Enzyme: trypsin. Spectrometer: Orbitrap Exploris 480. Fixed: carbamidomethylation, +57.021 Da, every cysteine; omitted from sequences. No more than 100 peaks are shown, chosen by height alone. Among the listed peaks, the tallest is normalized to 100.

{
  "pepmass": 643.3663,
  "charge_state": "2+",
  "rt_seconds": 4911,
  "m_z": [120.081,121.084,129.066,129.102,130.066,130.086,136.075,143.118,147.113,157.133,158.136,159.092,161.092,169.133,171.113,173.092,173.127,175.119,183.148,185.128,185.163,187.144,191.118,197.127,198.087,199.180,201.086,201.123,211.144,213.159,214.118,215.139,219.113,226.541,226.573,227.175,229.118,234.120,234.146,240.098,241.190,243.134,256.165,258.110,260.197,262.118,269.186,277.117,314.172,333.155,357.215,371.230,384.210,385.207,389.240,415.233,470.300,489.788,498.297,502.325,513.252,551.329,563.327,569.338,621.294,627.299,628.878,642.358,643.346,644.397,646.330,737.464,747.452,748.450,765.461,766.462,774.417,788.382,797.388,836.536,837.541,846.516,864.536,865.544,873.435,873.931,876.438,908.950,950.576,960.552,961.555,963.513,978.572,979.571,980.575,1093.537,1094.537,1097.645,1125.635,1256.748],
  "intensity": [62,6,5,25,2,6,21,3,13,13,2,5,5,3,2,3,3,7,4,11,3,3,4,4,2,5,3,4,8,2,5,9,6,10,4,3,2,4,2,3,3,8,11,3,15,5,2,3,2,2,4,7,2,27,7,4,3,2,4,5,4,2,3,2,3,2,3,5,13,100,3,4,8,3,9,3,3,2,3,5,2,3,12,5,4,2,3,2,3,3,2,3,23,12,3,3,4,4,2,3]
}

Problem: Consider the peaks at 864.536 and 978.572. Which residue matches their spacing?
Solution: The observed gap, 114.036, agrees with the residue mass of asparagine (N), 114.043.

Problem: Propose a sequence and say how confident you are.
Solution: ELGRLPVVNFAA
Confidence in the match: secure

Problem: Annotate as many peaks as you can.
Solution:
imm F 120.081
imm F iso1 121.084
y2 161.092
a2 215.139
b2 243.134
int NFA 333.155
b9²⁺ 489.788
b5-H2O 551.329
b10²⁺ 563.327
b5 569.338
a7 737.464
b7-H2O 747.452
b7-H2O iso1 748.450
b7 765.461
b7 iso1 766.462
a8 836.536
a8 iso1 837.541
b8-H2O 846.516
b8 864.536
b8 iso1 865.544
a9 950.576
b9-H2O 960.552
b9-H2O iso1 961.555
b9 978.572
b9 iso1 979.571
b9 iso2 980.575
a10 1097.645
b10 1125.635

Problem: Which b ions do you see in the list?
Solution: b2, b5, b7, b8, b9 and b10.

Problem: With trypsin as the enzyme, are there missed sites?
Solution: Cleavage did not occur after R4; the total is 1.